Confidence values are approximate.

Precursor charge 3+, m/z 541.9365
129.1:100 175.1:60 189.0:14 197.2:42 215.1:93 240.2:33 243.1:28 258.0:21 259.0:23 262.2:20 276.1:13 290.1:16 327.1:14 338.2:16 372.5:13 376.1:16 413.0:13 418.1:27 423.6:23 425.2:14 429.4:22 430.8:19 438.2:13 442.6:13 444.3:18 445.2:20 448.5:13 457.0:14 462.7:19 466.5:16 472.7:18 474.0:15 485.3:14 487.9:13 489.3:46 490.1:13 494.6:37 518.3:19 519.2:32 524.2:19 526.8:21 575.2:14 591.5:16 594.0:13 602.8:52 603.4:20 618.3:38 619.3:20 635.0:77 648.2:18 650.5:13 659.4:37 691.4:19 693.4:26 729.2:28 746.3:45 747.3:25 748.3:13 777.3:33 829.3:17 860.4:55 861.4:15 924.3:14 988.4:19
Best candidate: ELISEKM(ox)EETKDR
Certainty: 0.99
PTMs: oxidation on M7
Molecular formula: C66H114N18O27S
Calculated mass: 1622.7822 Da
Precursor error: +3.4 ppm
Matched intensity: 31%
Cleavages seen: 11 of 12
Protein's organism: Rattus norvegicus
Precursor neutral mass: 1622.788 Da
What each peak is: 175.1 [y1]; 215.1 [a2]; 243.1 [b2]; 290.1 [y2]; 338.2 [b3-H2O]; 418.1 [y3]; 425.2 [b4-H2O]; 462.7 [y7++]; 519.2 [y4]; 526.8 [y8++]; 591.5 [y9++]; 635.0 [y10++]; 648.2 [y5]; 691.4 [y11++]; 777.3 [y6]; 924.3 [y7]

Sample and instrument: Sample: Rattus norvegicus. Sample conditions: strain: Sprague Dawley; material: ventral tegmental area tissue; extract: RIPA lysate, SDS-PAGE in-gel trypsin digest. MS used: Orbitrap Fusion Lumos. Expect fragment mass errors of up to 0.5 m/z.